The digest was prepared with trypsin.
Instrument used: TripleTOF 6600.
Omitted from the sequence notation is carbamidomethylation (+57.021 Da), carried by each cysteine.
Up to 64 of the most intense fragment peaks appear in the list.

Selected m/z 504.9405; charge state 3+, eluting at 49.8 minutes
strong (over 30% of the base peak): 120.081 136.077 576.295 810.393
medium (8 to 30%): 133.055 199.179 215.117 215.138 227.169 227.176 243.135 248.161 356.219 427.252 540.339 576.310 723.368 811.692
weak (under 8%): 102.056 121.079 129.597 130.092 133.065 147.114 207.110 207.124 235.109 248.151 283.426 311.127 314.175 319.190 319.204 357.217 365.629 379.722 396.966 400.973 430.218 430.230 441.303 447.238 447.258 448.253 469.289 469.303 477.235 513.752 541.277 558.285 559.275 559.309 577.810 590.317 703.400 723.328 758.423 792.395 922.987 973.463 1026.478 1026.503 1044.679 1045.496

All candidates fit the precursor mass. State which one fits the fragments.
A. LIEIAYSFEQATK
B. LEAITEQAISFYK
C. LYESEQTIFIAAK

Select A (LIEIAYSFEQATK).

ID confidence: 99%
Ions assigned:
102.056: Imm-E
120.081: Imm-F
136.077: Imm-Y
147.114: y1
199.179: a2
207.110: internal-AY-CO
215.138: internal-IE-CO
227.176: b2
235.109: internal-AY
243.135: internal-IE
248.161: y2
314.175: internal-EIA
356.219: b3
357.217: b3 iso1
427.252: internal-IEIA
430.230: y4-NH3
441.303: a4
447.258: y4
469.303: b4
477.235: internal-EIAY
513.752: y9-H2O²⁺
540.339: b5
558.285: y5-H2O
559.275: y5-NH3
576.295: y5
703.400: b6
723.368: y6
792.395: y7-H2O
810.393: y7
973.463: y8
1026.478: y9-H2O